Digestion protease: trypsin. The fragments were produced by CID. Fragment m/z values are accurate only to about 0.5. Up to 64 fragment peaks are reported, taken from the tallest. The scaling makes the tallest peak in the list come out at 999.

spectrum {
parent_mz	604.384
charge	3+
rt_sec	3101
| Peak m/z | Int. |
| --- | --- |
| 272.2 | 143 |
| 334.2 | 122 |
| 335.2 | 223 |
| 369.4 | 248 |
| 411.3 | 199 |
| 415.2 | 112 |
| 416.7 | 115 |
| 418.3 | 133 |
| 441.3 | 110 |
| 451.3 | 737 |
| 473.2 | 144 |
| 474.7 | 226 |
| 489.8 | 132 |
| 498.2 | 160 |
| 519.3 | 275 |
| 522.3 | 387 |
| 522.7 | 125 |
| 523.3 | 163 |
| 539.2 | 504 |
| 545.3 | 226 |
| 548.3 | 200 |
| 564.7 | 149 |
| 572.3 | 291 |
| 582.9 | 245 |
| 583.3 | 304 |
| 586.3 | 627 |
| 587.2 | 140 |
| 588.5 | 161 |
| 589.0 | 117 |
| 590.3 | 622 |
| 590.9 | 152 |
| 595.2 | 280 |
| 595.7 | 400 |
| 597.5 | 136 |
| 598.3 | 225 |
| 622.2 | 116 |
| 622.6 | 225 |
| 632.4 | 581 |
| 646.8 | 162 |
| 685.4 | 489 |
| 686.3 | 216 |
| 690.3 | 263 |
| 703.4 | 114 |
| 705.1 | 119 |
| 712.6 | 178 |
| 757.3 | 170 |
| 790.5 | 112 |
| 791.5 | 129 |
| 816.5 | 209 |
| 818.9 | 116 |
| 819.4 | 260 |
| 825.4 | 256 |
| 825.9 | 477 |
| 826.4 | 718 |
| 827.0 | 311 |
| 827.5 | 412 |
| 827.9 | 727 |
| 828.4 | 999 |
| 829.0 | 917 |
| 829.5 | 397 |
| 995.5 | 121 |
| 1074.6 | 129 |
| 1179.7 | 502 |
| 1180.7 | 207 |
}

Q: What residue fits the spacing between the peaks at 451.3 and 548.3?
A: Spacing 97.0 -> proline (P), residue mass 97.1.

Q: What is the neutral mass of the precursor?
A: 1810.130 Da. Working: subtract the proton mass 1.00728 from the m/z, then multiply by 3.

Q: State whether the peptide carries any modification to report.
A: Yes. Present: a TMTpro tag on the N-terminus and a TMTpro tag on K11.

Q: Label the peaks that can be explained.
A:
451.3	y1
548.3	y2
995.5	y6
498.2	y6^2
1179.7	y8
590.3	y8^2
646.8	y9^2
703.4	y10^2
519.3	b2
816.5	b5
632.4	b3 or b9^2
1180.7	y8+i

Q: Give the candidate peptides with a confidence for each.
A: (+304.21)-TLIPSPPPRPK(+304.21) - near certain, 98%

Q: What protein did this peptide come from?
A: ADP-ribosylation factor-binding protein GGA3 (GGA3, Q9NZ52), residues 155 to 165.

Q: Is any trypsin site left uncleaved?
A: Zero.

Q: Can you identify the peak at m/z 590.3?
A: The ion y8^2 gives the peak at m/z 590.3; it corresponds to the last 8 residues (PSPPPRPK), charge 2+.